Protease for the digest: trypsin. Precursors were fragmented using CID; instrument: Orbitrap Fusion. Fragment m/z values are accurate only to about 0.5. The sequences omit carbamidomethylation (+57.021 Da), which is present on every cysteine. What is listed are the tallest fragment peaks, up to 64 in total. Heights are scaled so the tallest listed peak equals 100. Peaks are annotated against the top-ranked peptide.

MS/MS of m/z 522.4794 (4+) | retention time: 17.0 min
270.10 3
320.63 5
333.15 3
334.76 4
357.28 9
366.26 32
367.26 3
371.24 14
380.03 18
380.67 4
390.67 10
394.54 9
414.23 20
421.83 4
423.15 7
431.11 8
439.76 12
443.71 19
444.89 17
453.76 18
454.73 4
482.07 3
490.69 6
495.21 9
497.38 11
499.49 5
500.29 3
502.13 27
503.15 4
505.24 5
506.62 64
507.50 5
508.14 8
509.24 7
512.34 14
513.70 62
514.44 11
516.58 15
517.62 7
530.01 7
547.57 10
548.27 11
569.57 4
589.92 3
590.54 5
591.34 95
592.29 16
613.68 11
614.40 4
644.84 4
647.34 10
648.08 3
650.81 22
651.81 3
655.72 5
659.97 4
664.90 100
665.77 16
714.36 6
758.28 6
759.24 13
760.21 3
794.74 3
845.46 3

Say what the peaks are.
390.67 y(6)^2+ | 512.34 y(8)^2+ | 591.34 y(10)^2+ | 664.90 y(11)^2+ | 443.71 y(11)^3+ | 714.36 y(12)^2+ | 613.68 y(15)^3+ | 759.24 b(6) | 380.03 b(6)^2+ | 453.76 b(7)^2+ | 497.38 b(8)^2+ | 647.34 y(5)-H2O or y(16)^3+ | 760.21 b(6) 13C

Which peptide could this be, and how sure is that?
M[Oxidation]TNHCVFSANEDHETIR[Label:13C(6)15N(4)] 0.98

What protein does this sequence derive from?
eIF5-mimic protein 1 (BZW2, Q9Y6E2), residues 93 to 109.

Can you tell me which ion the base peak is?
The peak at m/z 664.90 comes from y(11)^2+, that is, the last 11 residues (FSANEDHETIR), charge 2+.

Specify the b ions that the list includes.
b6, b7 and b8.